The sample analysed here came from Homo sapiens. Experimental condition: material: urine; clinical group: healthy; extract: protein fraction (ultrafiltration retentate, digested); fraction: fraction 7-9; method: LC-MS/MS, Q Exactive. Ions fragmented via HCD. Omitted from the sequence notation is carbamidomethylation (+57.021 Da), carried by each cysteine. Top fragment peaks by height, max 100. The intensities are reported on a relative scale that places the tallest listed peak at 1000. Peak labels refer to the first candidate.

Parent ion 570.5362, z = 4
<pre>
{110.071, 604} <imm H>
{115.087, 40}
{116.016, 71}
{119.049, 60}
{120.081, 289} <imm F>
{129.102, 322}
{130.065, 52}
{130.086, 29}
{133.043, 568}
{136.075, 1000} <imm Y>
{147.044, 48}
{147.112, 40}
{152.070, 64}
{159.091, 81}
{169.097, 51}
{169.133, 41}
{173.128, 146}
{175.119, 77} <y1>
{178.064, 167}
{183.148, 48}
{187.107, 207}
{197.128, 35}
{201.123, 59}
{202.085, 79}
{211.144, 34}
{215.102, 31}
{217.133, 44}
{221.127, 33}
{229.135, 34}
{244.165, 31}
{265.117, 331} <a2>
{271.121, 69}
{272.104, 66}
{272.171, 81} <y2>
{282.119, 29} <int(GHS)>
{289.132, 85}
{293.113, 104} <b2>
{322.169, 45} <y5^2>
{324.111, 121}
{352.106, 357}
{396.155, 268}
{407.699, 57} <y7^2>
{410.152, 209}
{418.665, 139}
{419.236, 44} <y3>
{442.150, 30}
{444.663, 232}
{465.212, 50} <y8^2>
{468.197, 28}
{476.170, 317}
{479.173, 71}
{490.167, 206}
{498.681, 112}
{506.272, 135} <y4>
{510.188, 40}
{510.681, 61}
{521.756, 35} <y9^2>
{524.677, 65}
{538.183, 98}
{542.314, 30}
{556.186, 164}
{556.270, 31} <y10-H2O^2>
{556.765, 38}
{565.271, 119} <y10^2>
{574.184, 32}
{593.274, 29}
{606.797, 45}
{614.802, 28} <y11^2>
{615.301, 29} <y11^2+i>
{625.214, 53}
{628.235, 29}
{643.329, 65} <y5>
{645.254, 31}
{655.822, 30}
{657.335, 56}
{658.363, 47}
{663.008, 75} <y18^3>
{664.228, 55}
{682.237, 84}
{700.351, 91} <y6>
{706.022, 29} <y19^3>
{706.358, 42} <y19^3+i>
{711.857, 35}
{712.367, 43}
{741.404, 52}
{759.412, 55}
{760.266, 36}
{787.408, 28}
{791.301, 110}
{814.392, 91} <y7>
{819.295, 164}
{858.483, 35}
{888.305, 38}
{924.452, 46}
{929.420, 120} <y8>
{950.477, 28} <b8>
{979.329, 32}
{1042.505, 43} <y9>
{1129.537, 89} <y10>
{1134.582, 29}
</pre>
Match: YESGRIPFTVSLDNGHSFPR
Confidence in the match: 99%
Elemental formula: C102H151N29O31
Precursor error: +1.1 ppm
Bonds covered: 14 of 19
Measured neutral mass: 2278.116 Da
Order not shown by the fragments: S3-F8